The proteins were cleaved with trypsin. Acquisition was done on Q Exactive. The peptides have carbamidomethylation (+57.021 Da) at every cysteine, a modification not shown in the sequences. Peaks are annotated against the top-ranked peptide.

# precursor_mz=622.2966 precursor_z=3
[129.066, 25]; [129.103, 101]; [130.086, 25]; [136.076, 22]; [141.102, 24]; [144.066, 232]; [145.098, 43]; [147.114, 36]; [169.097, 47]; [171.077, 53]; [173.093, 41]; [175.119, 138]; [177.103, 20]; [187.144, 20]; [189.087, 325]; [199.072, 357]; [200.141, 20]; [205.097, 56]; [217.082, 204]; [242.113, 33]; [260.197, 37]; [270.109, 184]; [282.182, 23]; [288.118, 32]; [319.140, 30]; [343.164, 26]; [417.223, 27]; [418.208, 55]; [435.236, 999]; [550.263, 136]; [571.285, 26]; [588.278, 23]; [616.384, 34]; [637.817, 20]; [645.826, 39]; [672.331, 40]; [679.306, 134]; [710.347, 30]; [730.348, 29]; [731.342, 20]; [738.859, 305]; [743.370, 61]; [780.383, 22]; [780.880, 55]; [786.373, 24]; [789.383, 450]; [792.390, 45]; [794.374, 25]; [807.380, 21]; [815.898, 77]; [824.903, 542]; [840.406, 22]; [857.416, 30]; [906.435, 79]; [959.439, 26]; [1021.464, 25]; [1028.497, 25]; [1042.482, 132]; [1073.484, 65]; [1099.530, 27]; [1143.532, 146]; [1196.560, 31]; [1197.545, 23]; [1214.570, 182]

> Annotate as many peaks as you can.
175.12,y1 +R
435.24,y3 +PY
550.26,y4 +D
679.31,y5 +E
792.39,y6 +L
906.44,y7 +N
1021.46,y8 +D
645.83,y10^2 +RL
710.35,y11^2 +E
738.86,y12^2 +G
789.38,y13^2 +T
824.90,y14^2 +A
217.08,b2 +DT
288.12,b3 +A
959.44,b9
1073.48,b10 +N
417.22,y3-18
418.21,y3-17
730.35,y12-17^2
780.38,y13-18^2
815.90,y14-18^2
199.07,b2-18
270.11,b3-18
189.09,a2
145.10,internal TA-28
173.09,internal TA
343.16,internal LDN
136.08,imm. Y

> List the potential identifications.
1. DTATGERLDNLEDPYR (99%)

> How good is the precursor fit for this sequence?
That is an error of +4.3 ppm, since the calculated m/z is 622.2939.